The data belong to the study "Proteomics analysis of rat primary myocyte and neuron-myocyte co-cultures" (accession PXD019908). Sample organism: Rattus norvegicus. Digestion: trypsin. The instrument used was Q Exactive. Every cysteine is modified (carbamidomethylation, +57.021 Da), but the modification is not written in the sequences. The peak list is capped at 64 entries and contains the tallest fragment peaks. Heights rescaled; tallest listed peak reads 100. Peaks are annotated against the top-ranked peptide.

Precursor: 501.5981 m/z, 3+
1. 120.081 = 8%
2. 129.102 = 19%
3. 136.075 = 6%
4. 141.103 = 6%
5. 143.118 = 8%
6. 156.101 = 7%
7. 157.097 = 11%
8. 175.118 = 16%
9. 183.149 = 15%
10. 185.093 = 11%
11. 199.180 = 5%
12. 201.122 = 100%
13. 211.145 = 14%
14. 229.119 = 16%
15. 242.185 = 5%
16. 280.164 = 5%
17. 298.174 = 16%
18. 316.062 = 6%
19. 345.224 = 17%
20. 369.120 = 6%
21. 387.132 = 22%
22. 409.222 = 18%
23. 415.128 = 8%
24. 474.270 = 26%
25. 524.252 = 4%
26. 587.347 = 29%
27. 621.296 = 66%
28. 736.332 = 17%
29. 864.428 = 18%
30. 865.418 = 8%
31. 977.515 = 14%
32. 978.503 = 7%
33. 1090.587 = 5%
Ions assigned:
y1 +R	175.118
y3 +SF	409.222
y4 +D	524.252
y5 +P	621.296
y6 +D	736.332
y7 +K	864.428
y8 +L	977.515
y9 +L	1090.587
b2 +DI	229.119
a2	201.122
int(SP-CO)	157.097
int(PL-CO)	183.149
int(SP)	185.093
int(PL)	211.145
immonium F	120.081
First choice: DISPLLKDPDSFR (99%)
Mods: none; Monoisotopic mass: 1501.7777 Da; Precursor error: -3.4 ppm; Bonds covered: 9 of 12; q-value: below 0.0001; Neutral mass: 1501.772 Da; Residues whose order the peaks leave open: D1-I2, S3-P4, S11-F12